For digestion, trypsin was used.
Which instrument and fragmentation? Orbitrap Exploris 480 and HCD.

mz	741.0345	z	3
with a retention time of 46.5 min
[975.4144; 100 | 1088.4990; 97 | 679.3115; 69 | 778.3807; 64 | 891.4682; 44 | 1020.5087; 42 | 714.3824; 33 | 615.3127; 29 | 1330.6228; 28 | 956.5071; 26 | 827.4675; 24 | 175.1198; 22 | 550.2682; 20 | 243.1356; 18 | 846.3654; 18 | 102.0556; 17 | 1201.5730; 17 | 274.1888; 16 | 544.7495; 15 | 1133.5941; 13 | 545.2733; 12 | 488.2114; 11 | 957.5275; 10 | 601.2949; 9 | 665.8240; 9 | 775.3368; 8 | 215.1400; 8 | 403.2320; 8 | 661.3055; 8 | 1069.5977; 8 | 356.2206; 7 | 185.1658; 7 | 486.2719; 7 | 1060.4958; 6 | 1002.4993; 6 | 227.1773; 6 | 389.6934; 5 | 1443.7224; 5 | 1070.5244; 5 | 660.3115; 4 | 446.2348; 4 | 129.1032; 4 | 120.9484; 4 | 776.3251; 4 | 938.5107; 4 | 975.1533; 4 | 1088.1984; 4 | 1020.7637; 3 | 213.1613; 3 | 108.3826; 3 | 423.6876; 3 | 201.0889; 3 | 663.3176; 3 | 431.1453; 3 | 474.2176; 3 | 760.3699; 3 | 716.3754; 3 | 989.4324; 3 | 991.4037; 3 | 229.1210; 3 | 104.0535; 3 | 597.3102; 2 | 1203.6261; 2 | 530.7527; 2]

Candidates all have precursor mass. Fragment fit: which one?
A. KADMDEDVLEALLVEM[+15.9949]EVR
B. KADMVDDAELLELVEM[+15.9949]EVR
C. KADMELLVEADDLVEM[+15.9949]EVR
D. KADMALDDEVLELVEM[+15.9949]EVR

B
In terms of matched b and y ions, the counts are 12 for A, 25 for B, 13 for C and 19 for D.

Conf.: high
Labelled peaks: y1 = 175.1198, y2 = 274.1888, y3 = 403.2320, y4 = 550.2682, y5 = 679.3115, y6 = 778.3807, y6++ = 389.6934, y7 = 891.4682, y7++ = 446.2348, y8 = 1020.5087, y9 = 1133.5941, b5 = 545.2733, b6 = 660.3115, b7 = 775.3368, b8 = 846.3654, b8++ = 423.6876, b9 = 975.4144, b9++ = 488.2114, b10 = 1088.4990, b10++ = 544.7495, b11 = 1201.5730, b11++ = 601.2949, b12 = 1330.6228, b12++ = 665.8240, b13 = 1443.7224, y4-CH4SO = 486.2719, y5-CH4SO = 615.3127, y5-H2O = 661.3055, y6-CH4SO = 714.3824, y6-H2O = 760.3699, y7-CH4SO = 827.4675, y8-CH4SO = 956.5071, y8-H2O = 1002.4993, y9-CH4SO = 1069.5977, internal LV-CO = 185.1658, internal AE = 201.0889, internal LV = 213.1613, internal EL-CO = 215.1400, internal LL = 227.1773, internal VE = 229.1210, internal EL = 243.1356, internal ELL = 356.2206, internal DDAE = 431.1453, Imm-E = 102.0556, Imm-M = 104.0535